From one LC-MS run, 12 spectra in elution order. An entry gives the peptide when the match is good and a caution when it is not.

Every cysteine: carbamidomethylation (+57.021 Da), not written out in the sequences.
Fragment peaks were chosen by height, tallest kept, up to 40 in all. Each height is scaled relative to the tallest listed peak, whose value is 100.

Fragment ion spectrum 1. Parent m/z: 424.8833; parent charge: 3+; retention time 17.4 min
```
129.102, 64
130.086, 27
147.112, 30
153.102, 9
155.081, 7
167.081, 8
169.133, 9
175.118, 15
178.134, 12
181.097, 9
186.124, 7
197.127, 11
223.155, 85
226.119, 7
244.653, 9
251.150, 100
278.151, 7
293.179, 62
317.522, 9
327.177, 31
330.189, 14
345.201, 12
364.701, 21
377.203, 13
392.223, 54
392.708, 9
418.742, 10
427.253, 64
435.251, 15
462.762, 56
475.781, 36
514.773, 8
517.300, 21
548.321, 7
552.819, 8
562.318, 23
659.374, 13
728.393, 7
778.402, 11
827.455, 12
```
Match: HLPVS(ph)PGKTEK
Reliability: almost certain, 99%
Competing matches: nothing close
Formula: C53H90N15O19P
Neutral mass: 1271.628 Da
Fragment assignments:
ion	m/z
y1-H2O	129.102
y1-NH3	130.086
y1	147.112
internal PG	155.081
internal PV-CO	169.133
internal GK	186.124
internal PV	197.127
a2	223.155
b2	251.150
y6^2+	330.189
y7-H3PO4^2+	364.701
y3	377.203
parent-H3PO4^3+	392.223
y9-H3PO4^2+	462.762
y5	562.318
y6	659.374
y7-H3PO4	728.393
y8-H3PO4	827.455

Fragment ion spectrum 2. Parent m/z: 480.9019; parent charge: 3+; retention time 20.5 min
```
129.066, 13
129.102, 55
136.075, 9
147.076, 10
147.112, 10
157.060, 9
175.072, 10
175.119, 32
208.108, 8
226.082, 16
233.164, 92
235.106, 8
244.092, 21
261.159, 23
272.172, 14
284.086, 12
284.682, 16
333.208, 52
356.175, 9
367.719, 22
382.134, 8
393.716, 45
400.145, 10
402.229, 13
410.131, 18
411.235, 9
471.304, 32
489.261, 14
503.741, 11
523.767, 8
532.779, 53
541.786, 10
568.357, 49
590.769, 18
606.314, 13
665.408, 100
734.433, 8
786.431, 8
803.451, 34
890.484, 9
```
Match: LFSSSSS(ph)PPPAKR
Reliability: almost certain, 98%
Competing matches: nothing close
Formula: C60H98N17O22P
Neutral mass: 1439.684 Da
Fragment assignments:
ion	m/z
internal SS-CO	147.076
internal SS-H2O	157.060
internal SS	175.072
y1	175.119
a2	233.164
internal FS	235.106
b2	261.159
y5^2+	284.682
y6^2+	333.208
y7-H3PO4^2+	367.719
y8-H3PO4^2+	411.235
y4	471.304
y9^2+	503.741
y11-H3PO4^2+	541.786
y5	568.357
y11^2+	590.769
y6	665.408
y7-H3PO4	734.433

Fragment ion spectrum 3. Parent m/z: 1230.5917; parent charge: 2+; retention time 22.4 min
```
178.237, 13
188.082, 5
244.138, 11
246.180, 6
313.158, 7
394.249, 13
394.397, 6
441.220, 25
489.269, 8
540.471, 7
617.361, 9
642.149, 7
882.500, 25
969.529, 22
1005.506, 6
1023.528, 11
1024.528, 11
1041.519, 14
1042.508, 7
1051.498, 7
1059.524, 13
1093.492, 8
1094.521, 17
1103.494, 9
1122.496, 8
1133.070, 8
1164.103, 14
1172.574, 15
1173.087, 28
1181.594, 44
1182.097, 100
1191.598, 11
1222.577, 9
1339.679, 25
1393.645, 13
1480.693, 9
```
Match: RSS(ph)QPSPTTVPASDSPPAKQDVK
Reliability: more likely than not, 65%
Competing matches: RS(ph)SQPSPTTVPASDSPPAKQDVK [less likely, 15%]; RSSQPS(ph)PTTVPASDSPPAKQDVK [less likely, 5%]
Neutral mass: 2459.169 Da
Fragment assignments for the leading candidate:
ion	m/z
b2	244.138
y2	246.180
b3-H3PO4	313.158
b4-H3PO4	441.220
y4	489.269
y5	617.361
y8	882.500
y9	969.529
b10-H3PO4	1023.528
b10-H3PO4 iso1	1024.528
b10-H2O	1103.494
parent-H3PO4^2+	1181.594
parent-H3PO4^2+ iso1	1182.097
b12-H3PO4	1191.598
y13	1339.679
b14-H3PO4	1393.645
b15-H3PO4	1480.693

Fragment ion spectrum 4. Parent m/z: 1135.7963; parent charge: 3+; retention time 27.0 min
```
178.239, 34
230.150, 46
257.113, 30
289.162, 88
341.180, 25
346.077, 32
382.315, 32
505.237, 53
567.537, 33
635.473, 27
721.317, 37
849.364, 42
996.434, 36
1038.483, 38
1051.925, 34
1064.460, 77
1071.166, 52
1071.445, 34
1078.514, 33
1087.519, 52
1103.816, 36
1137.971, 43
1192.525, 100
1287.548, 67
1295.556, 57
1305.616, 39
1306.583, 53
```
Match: TKEYVS(ph)NDATQS(ph)DDEEKLQSQQTDTDGGR
Reliability: less likely, 30%
Competing matches: TKEYVS(ph)NDAT(ph)QSDDEEKLQSQQTDTDGGR [less likely, 20%]; TKEY(ph)VS(ph)NDATQSDDEEKLQSQQTDTDGGR [less likely, 10%]; TKEY(ph)VSNDATQS(ph)DDEEKLQSQQTDTDGGR [less likely, 10%]
Neutral mass: 3404.367 Da
Fragment assignments for the leading candidate:
ion	m/z
b2	230.150
y3	289.162
b3-H2O	341.180
y5	505.237
y7	721.317
y8	849.364
y10	1064.460
y11	1192.525
y12	1305.616

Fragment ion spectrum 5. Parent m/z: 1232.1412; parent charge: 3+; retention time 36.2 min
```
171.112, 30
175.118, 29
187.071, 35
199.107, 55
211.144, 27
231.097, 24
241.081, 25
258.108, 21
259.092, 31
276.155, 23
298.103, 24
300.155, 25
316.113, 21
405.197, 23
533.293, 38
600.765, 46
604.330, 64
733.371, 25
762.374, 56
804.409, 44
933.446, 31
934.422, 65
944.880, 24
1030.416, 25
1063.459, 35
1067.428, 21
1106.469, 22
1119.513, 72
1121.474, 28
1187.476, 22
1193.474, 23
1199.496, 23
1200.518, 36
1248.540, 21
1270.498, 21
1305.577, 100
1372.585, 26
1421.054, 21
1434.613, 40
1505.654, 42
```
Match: EGS(ph)SEKDEGEQEEEEGETEAEGEGEEAEAKEEK at M+1
Reliability: highly likely, 90%
Competing matches: nothing close
Formula: C141H218N37O77P
Neutral mass: 3693.402 Da (M+1 peak)
Fragment assignments:
ion	m/z
b2	187.071
internal ET	231.097
internal EE-H2O	241.081
internal EQ	258.108
internal EE	259.092
y2	276.155
internal EGE-H2O	298.103
internal EGE	316.113
y3	405.197
y4	533.293
y5	604.330
y6	733.371
y7	804.409
y8	933.446
y10	1119.513
y11	1248.540
y12	1305.577
y13	1434.613
y14	1505.654

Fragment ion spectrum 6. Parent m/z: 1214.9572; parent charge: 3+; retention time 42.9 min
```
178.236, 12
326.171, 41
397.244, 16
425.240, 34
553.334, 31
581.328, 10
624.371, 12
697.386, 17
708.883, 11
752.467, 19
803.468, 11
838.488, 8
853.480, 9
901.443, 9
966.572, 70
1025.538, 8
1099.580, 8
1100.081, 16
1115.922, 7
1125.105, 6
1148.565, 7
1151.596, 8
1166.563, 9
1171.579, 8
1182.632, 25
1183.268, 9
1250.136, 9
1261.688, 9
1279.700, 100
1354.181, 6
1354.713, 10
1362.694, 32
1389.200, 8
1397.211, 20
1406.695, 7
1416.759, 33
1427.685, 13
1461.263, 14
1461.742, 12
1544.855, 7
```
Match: AKPLDVKS(ph)PEAQTPVQEEAKHPTDIRPPEQVK
Reliability: highly likely, 90%
Competing matches: nothing close
Formula: C156H257N44O54P
Neutral mass: 3641.850 Da
Fragment assignments:
ion	m/z
internal PLD	326.171
internal PLDV	425.240
internal PLDVK	553.334
b6	624.371
y6	697.386
y12^2+	708.883
b7	752.467
y7	853.480
y8	966.572
y19^2+	1099.580
y19^2+ iso1	1100.081
y11-H2O	1261.688
y11	1279.700
y24-NH3^2+	1354.181
y24^2+	1362.694
y25-H3PO4^2+	1397.211
y12	1416.759
b13-H2O	1427.685
y26-H3PO4^2+	1461.263
y13	1544.855

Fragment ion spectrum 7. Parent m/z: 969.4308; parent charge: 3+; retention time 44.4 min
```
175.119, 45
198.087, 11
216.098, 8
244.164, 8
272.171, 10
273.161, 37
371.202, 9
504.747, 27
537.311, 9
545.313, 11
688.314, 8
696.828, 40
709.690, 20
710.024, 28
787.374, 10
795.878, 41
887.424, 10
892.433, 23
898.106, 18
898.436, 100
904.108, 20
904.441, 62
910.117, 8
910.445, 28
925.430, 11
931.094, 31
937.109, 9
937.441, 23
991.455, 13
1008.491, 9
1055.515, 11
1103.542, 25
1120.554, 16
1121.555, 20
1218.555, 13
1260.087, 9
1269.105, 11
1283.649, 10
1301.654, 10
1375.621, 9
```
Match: QSLGES(ph)PRTLS(ph)PTPSAEGYQDVRDR
Reliability: more likely than not, 70%
Competing matches: QS(ph)LGESPRTLS(ph)PTPSAEGYQDVRDR [less likely, 5%]
Neutral mass: 2905.271 Da
Fragment assignments for the leading candidate:
ion	m/z
y1	175.119
b2-H2O	198.087
b2	216.098
y4^2+	273.161
internal DVR	371.202
y8^2+	504.747
y4	545.313
y12-NH3^2+	688.314
y12^2+	696.828
y14^2+	795.878
y8-NH3	991.455
y8	1008.491
b11-H3PO4	1218.555
b23-H3PO4^2+	1260.087
y12-NH3	1375.621

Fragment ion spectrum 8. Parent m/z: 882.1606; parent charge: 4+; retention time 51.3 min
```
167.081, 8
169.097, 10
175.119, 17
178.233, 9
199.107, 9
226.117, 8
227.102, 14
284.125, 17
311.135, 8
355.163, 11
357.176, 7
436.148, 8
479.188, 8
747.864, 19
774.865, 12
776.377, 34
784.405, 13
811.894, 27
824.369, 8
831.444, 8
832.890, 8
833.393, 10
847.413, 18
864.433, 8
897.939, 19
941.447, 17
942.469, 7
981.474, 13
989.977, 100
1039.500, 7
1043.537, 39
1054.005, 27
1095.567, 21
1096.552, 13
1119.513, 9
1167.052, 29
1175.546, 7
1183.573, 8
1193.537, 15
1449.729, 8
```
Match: S(ph)LEKGPSLSVDPEGAPSTAAGPGLPHGEGSTACRR
Reliability: about even, 45%
Competing matches: SLEKGPS(ph)LSVDPEGAPSTAAGPGLPHGEGSTACRR [less likely, 25%]; SLEKGPSLS(ph)VDPEGAPSTAAGPGLPHGEGSTACRR [less likely, 20%]
Neutral mass: 3524.613 Da
Fragment assignments for the leading candidate:
ion	m/z
internal AP	169.097
y1	175.119
internal PE-CO	199.107
internal GAP	226.117
internal PE	227.102
internal PEG	284.125
internal PEGA	355.163
internal APST	357.176
y14^2+	747.864
y15^2+	776.377
y16^2+	811.894
y17^2+	847.413
y18^2+	897.939
y19^2+	941.447
y20-NH3^2+	981.474
y20^2+	989.977
y32^3+	1039.500
y22^2+	1054.005
b11-H3PO4	1095.567
y24^2+	1167.052
b11-H2O	1175.546
b11	1193.537
b15-H3PO4	1449.729

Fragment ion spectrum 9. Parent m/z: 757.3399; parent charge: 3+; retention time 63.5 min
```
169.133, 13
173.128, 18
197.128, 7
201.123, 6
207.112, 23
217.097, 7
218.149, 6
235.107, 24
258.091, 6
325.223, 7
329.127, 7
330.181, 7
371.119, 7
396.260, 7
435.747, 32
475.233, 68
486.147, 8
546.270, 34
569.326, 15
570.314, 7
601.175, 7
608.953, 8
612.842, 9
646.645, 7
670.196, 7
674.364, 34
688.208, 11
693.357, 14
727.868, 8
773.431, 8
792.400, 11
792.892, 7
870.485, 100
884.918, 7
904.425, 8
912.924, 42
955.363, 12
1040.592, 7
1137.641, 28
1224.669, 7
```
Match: FSIGS(ph)DEDDSPGLPVKAPCAK
Reliability: almost certain, 98%
Competing matches: nothing close
Formula: C94H149N24O37PS
Neutral mass: 2268.998 Da
Fragment assignments:
ion	m/z
internal PV-CO	169.133
internal PV	197.128
y2-NH3	201.123
a2	207.112
b2-H2O	217.097
y2	218.149
b2	235.107
internal PC	258.091
internal PVK	325.223
internal APC	329.127
b3-H2O	330.181
internal PVKA	396.260
y8^2+	435.747
y4	475.233
y5	546.270
y11^2+	569.326
y12^2+	612.842
y6	674.364
y14^2+	727.868
y7	773.431
y8	870.485
y18-H3PO4^2+	912.924
y10	1040.592
y11	1137.641
y12	1224.669

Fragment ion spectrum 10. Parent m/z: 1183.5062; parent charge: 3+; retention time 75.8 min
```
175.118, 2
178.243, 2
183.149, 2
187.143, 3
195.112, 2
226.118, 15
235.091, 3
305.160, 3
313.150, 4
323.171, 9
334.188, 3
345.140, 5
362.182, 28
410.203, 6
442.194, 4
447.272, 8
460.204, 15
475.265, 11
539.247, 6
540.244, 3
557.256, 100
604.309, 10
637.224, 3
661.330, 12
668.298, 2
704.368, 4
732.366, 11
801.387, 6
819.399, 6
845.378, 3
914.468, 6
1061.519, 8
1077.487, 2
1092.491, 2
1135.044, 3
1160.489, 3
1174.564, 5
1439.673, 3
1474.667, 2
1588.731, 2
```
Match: (pyro)-QLHIEGASLELS(ph)DDDTESKTSDVNDTQPPQSE
Reliability: less likely, 25%
Competing matches: (pyro)-QLHIEGASLELSDDDT(ph)ESKTSDVNDTQPPQSE [less likely, 20%]; (pyro)-QLHIEGASLELSDDDTESKTS(ph)DVNDTQPPQSE [less likely, 15%]; (pyro)-QLHIEGASLELSDDDTES(ph)KTSDVNDTQPPQSE [less likely, 15%]
Neutral mass: 3547.497 Da
Fragment assignments for the leading candidate:
ion	m/z
internal PP	195.112
internal QP	226.118
y2	235.091
internal PQS	313.150
internal QPP	323.171
a3	334.188
y3-H2O	345.140
b3	362.182
b8^2+	410.203
y4-H2O	442.194
a4	447.272
y4	460.204
b4	475.265
y5-H2O	539.247
y5	557.256
b5	604.309
b6	661.330
a7	704.368
b7	732.366
b8-H2O	801.387
b8	819.399
b16-H3PO4^2+	845.378
b9-H2O	914.468
b10	1061.519
b21^2+	1160.489

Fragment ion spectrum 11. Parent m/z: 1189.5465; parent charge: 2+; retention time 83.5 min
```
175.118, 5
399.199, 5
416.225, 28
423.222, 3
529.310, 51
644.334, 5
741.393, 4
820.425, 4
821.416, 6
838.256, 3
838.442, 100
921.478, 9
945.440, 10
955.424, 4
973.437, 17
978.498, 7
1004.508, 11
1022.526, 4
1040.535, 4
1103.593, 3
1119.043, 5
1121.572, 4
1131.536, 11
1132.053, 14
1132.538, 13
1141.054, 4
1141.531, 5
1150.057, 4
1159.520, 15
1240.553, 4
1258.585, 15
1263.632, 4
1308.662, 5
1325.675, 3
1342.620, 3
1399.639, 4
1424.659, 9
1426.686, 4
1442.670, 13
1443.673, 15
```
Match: SFGSGTELGHWVTT(ph)PPDIPGSR
Reliability: highly likely, 90%
Competing matches: nothing close
Formula: C102H153N28O36P
Neutral mass: 2377.078 Da
Fragment assignments:
ion	m/z
y1	175.118
y4-NH3	399.199
y4	416.225
internal PPDI	423.222
y5	529.310
y6	644.334
y7	741.393
y8-H2O	820.425
y8-NH3	821.416
y8	838.442
y9-H3PO4	921.478
a10	945.440
b10-H2O	955.424
b10	973.437
y10-H3PO4	1022.526
b11	1159.520
b12	1258.585
b14-H3PO4	1442.670
b14-H3PO4 iso1	1443.673

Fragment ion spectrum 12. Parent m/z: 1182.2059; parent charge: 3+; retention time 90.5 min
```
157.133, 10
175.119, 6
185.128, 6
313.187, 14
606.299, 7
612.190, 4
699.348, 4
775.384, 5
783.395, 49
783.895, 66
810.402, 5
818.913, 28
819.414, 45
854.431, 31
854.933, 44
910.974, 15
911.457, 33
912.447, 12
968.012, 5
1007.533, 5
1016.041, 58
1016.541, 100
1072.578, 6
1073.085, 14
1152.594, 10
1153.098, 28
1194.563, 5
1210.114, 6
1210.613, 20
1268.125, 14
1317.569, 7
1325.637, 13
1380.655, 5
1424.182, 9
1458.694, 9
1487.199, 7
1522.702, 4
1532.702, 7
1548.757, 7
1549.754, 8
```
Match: AIQAGCS(ph)QDDDCLPLLAAPASVSGRPGSSFNFR
Reliability: highly likely, 90%
Competing matches: nothing close
Formula: C146H231N44O53PS2
Neutral mass: 3543.596 Da
Fragment assignments:
ion	m/z
a2	157.133
y1	175.119
b2	185.128
b3	313.187
y11^2+	606.299
y13^2+	699.348
y15^2+	783.395
y15^2+ iso1	783.895
y16-NH3^2+	810.402
y16^2+	818.913
y16^2+ iso1	819.414
y17^2+	854.431
y17^2+ iso1	854.933
y18^2+	910.974
y20-NH3^2+	1007.533
y20^2+	1016.041
y20^2+ iso1	1016.541
y21^2+	1072.578
y21^2+ iso1	1073.085
y22^2+	1152.594
y11-NH3	1194.563
y23^2+	1210.114
y13-NH3	1380.655
y15-NH3	1548.757
y15-NH3 iso1	1549.754

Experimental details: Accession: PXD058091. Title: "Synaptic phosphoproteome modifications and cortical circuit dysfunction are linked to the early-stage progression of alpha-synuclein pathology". Sample species: Mus musculus. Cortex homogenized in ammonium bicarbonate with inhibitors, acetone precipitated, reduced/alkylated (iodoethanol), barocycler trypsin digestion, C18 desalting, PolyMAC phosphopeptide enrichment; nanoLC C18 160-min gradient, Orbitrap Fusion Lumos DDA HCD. Sample details: strain: C57; material: sensorimotor cortex homogenate; treatment: alpha-synuclein preformed fibrils; time: 3 months post-injection; extract: phosphopeptide enrichment (PolyMAC). Enzyme used for proteolysis: trypsin. The fragmentation method was HCD, and the measurements were made on Orbitrap Fusion Lumos.